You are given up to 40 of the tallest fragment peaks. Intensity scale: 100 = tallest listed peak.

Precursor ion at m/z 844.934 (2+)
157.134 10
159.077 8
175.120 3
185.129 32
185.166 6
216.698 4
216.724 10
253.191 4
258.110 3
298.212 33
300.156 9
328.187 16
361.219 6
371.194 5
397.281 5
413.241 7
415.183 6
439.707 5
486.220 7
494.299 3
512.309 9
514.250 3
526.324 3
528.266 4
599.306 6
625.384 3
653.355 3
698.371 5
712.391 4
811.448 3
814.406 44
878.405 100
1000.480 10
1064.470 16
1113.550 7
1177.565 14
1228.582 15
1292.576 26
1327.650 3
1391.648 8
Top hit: AILVDLE[Carbamidomethyl]PGTM[Oxidation]DSVR [65%]; AILVDLE[Carbamidomethyl]P[Oxidation]GTMDSVR [25%]
The fragments leave the site open.
Assignments, assuming the first: 175.120 [y1], 361.219 [y3], 878.405 [y8], 439.707 [y8++], 1064.470 [y9], 1177.565 [y10], 1292.576 [y11], 1391.648 [y12], 185.129 [b2], 298.212 [b3], 397.281 [b4], 512.309 [b5], 814.406 [y8-CH4SO], 1113.550 [y10-CH4SO], 1228.582 [y11-CH4SO], 1327.650 [y12-CH4SO], 494.299 [b5-H2O], 157.134 [a2], 159.077 [int(GT)], 300.156 [int(LE[Carbamidomethyl])], 328.187 [int(LVD)], 415.183 [int(DLE[Carbamidomethyl])], 514.250 [int(VDLE[Carbamidomethyl])]

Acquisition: The origin of the sample is Homo sapiens. The enzyme used for digestion was trypsin. The spectra come from Q Exactive, and fragmentation was by HCD.